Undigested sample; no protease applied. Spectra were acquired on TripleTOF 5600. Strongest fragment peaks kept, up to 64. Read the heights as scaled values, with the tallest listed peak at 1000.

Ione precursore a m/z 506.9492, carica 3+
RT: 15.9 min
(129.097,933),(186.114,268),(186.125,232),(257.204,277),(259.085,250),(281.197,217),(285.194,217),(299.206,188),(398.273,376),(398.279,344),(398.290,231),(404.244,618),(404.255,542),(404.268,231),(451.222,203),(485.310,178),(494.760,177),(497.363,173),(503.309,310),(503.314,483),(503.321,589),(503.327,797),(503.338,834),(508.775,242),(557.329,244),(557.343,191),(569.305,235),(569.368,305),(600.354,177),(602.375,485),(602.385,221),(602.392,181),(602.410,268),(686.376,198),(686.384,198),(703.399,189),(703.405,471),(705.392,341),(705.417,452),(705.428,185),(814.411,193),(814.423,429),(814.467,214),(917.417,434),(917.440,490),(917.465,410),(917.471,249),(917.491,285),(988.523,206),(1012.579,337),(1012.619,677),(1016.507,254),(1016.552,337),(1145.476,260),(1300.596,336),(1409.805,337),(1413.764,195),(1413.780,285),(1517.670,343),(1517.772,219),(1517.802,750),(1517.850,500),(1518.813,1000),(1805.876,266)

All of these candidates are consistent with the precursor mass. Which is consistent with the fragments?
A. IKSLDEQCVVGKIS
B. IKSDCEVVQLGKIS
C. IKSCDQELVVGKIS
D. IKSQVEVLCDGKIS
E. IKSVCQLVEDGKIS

A. Matched b and y fragment ions: 10 for A, 3 for B, 8 for C, 3 for D and 5 for E.

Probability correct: 99%
Ion assignments: 404.255 is y4; 503.321 is y5; 602.385 is y6; 705.392 is y7; 557.329 is b5; 686.376 is b6; 814.423 is b7; 917.440 is b8; 1016.507 is b9; 1413.780 is b13; 485.310 is y5-18; 988.523 is a9; 1518.813 is prec